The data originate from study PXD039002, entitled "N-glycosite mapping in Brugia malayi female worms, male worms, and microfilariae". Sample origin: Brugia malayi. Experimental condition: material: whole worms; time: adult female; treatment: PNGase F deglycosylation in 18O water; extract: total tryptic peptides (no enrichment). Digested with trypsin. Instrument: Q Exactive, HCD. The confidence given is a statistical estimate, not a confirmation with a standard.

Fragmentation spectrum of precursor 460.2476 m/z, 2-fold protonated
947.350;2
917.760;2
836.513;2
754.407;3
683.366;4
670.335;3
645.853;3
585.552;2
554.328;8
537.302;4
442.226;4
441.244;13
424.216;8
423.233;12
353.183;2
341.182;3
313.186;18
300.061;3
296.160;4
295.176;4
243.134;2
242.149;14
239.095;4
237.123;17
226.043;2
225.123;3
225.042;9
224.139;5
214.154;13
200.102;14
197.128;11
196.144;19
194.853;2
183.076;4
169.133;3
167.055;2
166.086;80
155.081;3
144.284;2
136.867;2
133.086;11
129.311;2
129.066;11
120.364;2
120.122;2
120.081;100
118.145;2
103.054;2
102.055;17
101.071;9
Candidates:
- QIAQLEAF (99%)
Chemical formula: C42H66N10O13
Bond coverage: 6 of 7
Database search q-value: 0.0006
Precursor neutral mass: 918.481 Da
Peak identities: immonium F 120.081 | y1 166.086 | b3 313.186 | immonium E 102.055 | y2 237.123 | b2 242.149 | int(AQ) 200.102 | a2 214.154 | b4 441.244 | b4-H2O 423.233 | a1 101.071 | b5 554.328 | b4-NH3 424.216 | b2-H2O 224.139 | b5-NH3 537.302 | b3-H2O 295.176 | b3-NH3 296.160 | b6 683.366 | int(AQLE) 442.226 | b7 754.407 | b2-NH3 225.123 | int(LE) 243.134